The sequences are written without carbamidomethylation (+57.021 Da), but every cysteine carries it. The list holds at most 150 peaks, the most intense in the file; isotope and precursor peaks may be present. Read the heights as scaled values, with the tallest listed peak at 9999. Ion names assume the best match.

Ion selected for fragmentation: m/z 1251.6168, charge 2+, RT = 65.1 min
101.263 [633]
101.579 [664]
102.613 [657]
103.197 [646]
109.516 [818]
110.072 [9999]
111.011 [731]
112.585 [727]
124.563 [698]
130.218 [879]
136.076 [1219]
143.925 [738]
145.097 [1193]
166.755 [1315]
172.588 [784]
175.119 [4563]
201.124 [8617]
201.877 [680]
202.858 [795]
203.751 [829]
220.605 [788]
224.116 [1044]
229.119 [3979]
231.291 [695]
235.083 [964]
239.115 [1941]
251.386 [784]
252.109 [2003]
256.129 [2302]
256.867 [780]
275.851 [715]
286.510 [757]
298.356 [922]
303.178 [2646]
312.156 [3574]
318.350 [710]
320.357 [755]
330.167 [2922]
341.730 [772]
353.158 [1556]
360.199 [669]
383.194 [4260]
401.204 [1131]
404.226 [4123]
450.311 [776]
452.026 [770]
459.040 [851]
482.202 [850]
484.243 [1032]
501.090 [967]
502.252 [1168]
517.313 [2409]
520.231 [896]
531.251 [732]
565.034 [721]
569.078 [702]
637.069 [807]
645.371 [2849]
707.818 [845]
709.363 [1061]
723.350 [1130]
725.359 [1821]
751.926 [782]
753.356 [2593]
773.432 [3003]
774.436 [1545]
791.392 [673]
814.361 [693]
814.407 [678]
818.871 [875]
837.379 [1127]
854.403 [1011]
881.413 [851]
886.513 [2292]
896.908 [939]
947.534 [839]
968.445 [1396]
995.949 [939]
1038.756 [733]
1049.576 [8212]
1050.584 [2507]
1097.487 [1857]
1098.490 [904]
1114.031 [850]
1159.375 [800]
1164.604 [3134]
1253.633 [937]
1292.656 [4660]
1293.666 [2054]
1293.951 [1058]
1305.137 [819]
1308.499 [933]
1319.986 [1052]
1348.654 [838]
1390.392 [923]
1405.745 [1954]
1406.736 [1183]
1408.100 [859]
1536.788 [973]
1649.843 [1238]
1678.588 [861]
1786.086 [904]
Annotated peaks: 175.119 -> y1 +R, 303.178 -> y3 +GA, 404.226 -> y4 +T, 517.313 -> y5 +L, 645.371 -> y6 +Q, 773.432 -> y7 +Q, 886.513 -> y8 +L, 1049.576 -> y9 +Y, 1164.604 -> y10 +D, 1292.656 -> y11 +Q, 1405.745 -> y12 +I, 229.119 -> b2 +DI, 330.167 -> b3 +T, 401.204 -> b4 +A, 502.252 -> b5 +T, 753.356 -> b7 +NH, 854.403 -> b8 +T, 968.445 -> b9 +N, 1097.487 -> b10 +E, 312.156 -> b3-H2O, 383.194 -> b4-H2O, 484.243 -> b5-H2O, 837.379 -> b8-NH3, 201.124 -> a2, 725.359 -> a7, 224.116 -> NH-CO internal, 239.115 -> HT internal, 252.109 -> NH internal, 353.158 -> TNH internal, 482.202 -> HTNE internal, 110.072 -> immonium H, 136.076 -> immonium Y, 774.436 -> y7 iso1, 1050.584 -> y9 iso1, 1098.490 -> b10 iso1, 1293.666 -> y11 iso1, 1406.736 -> y12 iso1
Putative peptide: DITATNHTNEIQDYLQQLTGAR
Probability: 99%
Modifications: none
Bonds covered: 18 of 21
Protein match: Glutaredoxin-1 (GLRX, P35754)
Location: 47-68
Taxon: Homo sapiens
Measured neutral mass: 2501.219 Da

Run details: Derived from Homo sapiens. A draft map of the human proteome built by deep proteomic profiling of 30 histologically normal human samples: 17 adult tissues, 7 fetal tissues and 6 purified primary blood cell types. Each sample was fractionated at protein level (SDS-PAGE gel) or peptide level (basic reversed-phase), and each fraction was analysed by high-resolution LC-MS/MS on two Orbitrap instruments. Tandem mass spectra were obtained by HCD.